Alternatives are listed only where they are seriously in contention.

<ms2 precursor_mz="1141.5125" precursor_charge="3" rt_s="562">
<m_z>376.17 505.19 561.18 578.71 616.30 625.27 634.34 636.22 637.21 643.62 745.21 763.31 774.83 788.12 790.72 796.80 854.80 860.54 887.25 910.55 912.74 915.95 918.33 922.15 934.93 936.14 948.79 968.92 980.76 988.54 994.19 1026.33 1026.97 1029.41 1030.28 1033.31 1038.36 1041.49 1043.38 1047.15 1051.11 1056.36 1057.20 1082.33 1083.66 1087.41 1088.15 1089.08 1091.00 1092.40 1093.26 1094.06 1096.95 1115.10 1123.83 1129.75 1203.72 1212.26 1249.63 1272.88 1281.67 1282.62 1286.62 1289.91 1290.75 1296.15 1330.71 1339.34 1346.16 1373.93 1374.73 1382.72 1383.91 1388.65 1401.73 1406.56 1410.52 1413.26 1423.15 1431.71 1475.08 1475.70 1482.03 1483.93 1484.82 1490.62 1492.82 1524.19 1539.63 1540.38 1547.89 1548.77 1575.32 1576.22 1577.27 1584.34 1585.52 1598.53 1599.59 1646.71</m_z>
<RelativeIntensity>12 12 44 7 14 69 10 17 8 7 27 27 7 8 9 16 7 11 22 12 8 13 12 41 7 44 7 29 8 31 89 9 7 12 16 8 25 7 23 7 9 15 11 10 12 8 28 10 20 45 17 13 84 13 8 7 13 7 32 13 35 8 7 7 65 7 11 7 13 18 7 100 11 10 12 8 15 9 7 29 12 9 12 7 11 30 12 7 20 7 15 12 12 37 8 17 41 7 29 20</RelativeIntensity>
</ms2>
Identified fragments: 376.17 is y1, 505.19 is y2, 561.18 is b3, 625.27 is y6(2+), 634.34 is y3, 763.31 is y4, 796.80 is y9(2+), 915.95 is b15(2+), 918.33 is y12(2+), 922.15 is y21-H3PO4(3+), 968.92 is y13(2+), 980.76 is b17-H3PO4(2+), 994.19 is y23-H3PO4(3+), 1026.97 is y23(3+), 1030.28 is b17(2+) or b7-H3PO4, 1033.31 is y14(2+), 1038.36 is b18-H3PO4(2+), 1087.41 is b18(2+), 1249.63 is y6, 1281.67 is b20-H3PO4(2+), 1290.75 is y19(2+), 1330.71 is b20(2+), 1346.16 is b21-H3PO4(2+), 1382.72 is y21-H3PO4(2+), 1388.65 is b11-H3PO4, 1410.52 is b22-H3PO4(2+), 1431.71 is y21(2+), 1475.08 is b23-H3PO4(2+), 1490.62 is y23-H3PO4(2+), 1524.19 is b23(2+), 1539.63 is y23(2+)
Possible identities:
- (tmt)-DTDS(ph)DREAGTETGGENNDK(tmt)EEEEK(tmt) (confidence 45%)
- (tmt)-DTDSDREAGT(ph)ETGGENNDK(tmt)EEEEK(tmt) (confidence 40%)
- (tmt)-DTDSDREAGTET(ph)GGENNDK(tmt)EEEEK(tmt) (confidence 10%)
Positional isomers that this scan does not fully resolve.
Source protein: Histone-lysine N-methyltransferase EZH2 (EZH2, Q15910); Neutral mass: 3421.516 Da

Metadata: This one is from Homo sapiens. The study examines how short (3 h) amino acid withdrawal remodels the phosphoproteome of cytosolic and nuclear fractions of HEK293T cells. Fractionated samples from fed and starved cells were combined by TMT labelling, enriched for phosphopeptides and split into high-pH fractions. Conditions of this sample: strain: HEK293T; material: cells; extract: phosphopeptide enrichment (Fe-NTA); fraction: 2. The protein sample was treated with trypsin for digestion. Instrument: Orbitrap Fusion Lumos (fragmentation by CID). Fragment masses are of low resolution, good to about 0.5 m/z.